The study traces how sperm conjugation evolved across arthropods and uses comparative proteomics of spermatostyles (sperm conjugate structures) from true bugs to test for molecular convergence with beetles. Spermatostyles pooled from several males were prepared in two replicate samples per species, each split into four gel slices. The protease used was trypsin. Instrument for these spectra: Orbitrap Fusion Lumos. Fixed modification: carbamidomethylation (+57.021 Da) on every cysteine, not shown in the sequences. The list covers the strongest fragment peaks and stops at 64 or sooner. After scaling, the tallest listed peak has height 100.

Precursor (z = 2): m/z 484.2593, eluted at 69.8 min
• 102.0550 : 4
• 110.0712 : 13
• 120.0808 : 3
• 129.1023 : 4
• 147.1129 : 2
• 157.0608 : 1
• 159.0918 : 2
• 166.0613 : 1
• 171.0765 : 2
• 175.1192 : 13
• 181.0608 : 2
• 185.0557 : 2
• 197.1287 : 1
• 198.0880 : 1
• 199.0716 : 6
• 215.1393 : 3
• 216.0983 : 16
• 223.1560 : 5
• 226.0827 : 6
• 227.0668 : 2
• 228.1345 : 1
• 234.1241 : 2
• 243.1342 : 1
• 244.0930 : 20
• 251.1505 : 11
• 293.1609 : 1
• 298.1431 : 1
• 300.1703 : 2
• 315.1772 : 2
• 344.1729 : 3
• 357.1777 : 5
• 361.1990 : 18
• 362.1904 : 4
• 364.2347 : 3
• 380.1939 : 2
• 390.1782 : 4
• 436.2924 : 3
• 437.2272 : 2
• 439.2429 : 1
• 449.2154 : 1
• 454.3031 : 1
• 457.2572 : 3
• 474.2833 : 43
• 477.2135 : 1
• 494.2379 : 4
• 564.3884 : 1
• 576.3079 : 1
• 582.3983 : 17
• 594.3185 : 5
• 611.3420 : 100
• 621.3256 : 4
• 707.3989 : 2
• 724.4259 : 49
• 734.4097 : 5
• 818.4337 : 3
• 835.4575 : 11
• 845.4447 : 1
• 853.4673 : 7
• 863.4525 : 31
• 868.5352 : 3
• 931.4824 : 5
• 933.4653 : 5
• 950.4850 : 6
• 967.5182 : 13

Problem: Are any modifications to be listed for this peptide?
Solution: Modifications to report: none.

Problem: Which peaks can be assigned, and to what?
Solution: 110.0712 -> immonium H, 159.0918 -> immonium W, 175.1192 -> y1+, 216.0983 -> a3+, 223.1560 -> LH-CO internal, 226.0827 -> b3-H2O+, 244.0930 -> b3+, 251.1505 -> LH internal, 300.1703 -> IW internal, 344.1729 -> y2-NH3+, 357.1777 -> b4+, 361.1990 -> y2+, 364.2347 -> LHI internal, 437.2272 -> HIW internal, 457.2572 -> y3-NH3+, 474.2833 -> y3+, 494.2379 -> b5+, 594.3185 -> y4-NH3+, 611.3420 -> y4+, 707.3989 -> y5-NH3+, 724.4259 -> y5+, 967.5182 -> p+

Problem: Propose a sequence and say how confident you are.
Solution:
- AGDLHIWR, probability 99%

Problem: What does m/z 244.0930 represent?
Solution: That's b3+ at m/z 244.0930, in other words the first 3 residues (AGD), charge 1+.

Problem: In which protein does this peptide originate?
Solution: VWFD domain-containing protein (g.43780, A0A1B6GSF4, Cuerna arida), residues 125 to 132 (shared; other genes: 2).

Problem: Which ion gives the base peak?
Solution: The ion y4+ accounts for m/z 611.3420: the last 4 residues (HIWR), charge 1+.

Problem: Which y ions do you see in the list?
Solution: y1, y2, y3, y4 and y5.